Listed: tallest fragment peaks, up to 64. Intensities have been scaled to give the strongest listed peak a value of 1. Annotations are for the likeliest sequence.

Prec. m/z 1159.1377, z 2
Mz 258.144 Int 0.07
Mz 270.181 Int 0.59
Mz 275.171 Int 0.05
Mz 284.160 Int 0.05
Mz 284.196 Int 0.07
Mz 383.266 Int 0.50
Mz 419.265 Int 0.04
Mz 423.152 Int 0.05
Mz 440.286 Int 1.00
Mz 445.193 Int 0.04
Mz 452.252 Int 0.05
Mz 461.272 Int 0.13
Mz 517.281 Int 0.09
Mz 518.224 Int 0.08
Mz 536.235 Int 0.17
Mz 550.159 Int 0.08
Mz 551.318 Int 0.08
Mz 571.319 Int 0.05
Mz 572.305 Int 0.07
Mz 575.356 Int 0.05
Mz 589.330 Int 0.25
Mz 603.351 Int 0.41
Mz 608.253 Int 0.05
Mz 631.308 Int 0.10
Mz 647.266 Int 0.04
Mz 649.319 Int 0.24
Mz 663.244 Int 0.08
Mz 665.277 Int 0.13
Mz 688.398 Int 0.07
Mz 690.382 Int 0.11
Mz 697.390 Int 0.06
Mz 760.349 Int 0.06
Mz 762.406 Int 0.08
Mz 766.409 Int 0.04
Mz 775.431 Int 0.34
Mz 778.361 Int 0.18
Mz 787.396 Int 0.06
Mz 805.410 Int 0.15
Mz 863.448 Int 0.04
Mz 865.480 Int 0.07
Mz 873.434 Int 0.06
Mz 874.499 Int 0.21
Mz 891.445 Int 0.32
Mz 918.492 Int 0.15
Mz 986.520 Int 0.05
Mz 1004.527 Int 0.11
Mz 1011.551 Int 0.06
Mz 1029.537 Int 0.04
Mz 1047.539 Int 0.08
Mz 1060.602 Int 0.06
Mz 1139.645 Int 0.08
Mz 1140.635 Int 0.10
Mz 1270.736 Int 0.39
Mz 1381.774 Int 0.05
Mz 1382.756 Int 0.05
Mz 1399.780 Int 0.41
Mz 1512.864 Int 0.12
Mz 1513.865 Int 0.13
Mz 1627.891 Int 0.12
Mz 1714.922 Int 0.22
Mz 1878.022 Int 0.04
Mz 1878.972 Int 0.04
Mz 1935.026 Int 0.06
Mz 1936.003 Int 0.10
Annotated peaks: 275.171 [y2 +QK]; 461.272 [y4 +SV]; 589.330 [y5 +Q]; 688.398 [y6 +V]; 775.431 [y7 +S]; 874.499 [y8 +V]; 1060.602 [y10 +SV]; 1270.736 [y12 +IP]; 1399.780 [y13 +E]; 1512.864 [y14 +I]; 1627.891 [y15 +D]; 1714.922 [y16 +S]; 270.181 [b2 +(carb)-LL]; 383.266 [b3 +L]; 440.286 [b4 +G]; 603.351 [b5 +Y]; 690.382 [b6 +S]; 805.410 [b7 +D]; 918.492 [b8 +I]; 1047.539 [b9 +E]; 258.144 [y2-NH3]; 571.319 [y5-H2O]; 572.305 [y5-NH3]; 1139.645 [y11-H2O]; 1140.635 [y11-NH3]; 1381.774 [y13-H2O]; 1382.756 [y13-NH3]; 787.396 [b7-H2O]; 575.356 [a5]; 284.160 [int. PSV]; 284.196 [int. LLG]; 423.152 [int. GYSD]; 445.193 [int. SDIE]; 1513.865 [y14 13C]
Sequence: (carb)-LLLGYSDIEIPSVVSVQSVQK (secure)
Modifications: carbamylation on the N-terminus
Precursor mass error: +1.4 ppm
Intensity explained: 71%
Bonds covered: 15 of 20
Source protein: Zinc finger and BTB domain-containing protein 20 (ZBTB20, Q9HC78)
Species: Homo sapiens
Order not fixed by the main ion series: L1-L2, I10-P11, S12-V13, S18-V19, Q20-K21

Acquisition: Material from Homo sapiens was analysed. Recorded for this sample: strain: U2OS; treatment: hydroxyurea; time: 24 h; extract: His10-SUMO-2 conjugate purification (denaturing). The proteins underwent trypsin digestion. Precursors were fragmented using HCD.